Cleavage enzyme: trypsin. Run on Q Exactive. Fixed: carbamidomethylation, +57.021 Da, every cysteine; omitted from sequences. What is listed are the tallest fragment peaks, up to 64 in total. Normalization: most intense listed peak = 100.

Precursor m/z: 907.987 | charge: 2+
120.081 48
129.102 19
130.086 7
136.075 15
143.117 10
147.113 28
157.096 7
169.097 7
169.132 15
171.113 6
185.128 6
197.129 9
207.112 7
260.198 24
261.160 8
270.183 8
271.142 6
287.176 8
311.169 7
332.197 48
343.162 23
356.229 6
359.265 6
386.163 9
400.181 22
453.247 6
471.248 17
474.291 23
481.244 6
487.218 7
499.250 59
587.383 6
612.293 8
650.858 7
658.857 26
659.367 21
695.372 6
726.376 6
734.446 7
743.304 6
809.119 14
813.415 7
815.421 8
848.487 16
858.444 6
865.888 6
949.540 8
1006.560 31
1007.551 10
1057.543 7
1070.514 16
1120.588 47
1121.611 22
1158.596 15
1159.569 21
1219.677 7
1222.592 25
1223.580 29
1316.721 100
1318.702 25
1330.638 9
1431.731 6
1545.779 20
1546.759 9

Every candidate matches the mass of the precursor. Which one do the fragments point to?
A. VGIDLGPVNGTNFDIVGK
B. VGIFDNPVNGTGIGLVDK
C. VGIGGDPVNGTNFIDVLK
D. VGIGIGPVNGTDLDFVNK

Answer: C
Matched b and y ion counts: 5 for A, 6 for B, 20 for C and 6 for D.

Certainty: confident, 99%
Explained peaks: [(1316.721, "y12"), (499.250, "b6"), (120.081, "imm F"), (1120.588, "y10"), (1006.560, "y9"), (147.113, "y1"), (658.857, "y12^2+"), (260.198, "y2"), (343.162, "int IGGD"), (474.291, "y4"), (1545.779, "y15"), (129.102, "a2"), (848.487, "y7"), (169.132, "int PV-28"), (143.117, "int GI-28"), (197.129, "int PV"), (261.160, "int FI"), (949.540, "y8"), (270.183, "b3"), (157.096, "b2"), (130.086, "y1-17"), (734.446, "y6"), (1219.677, "y11"), (311.169, "int PVN"), (587.383, "y5"), (1431.731, "y13"), (695.372, "b8"), (858.444, "y17^2+"), (359.265, "y3"), (481.244, "b6-18"), (171.113, "int GI"), (271.142, "int VNG")]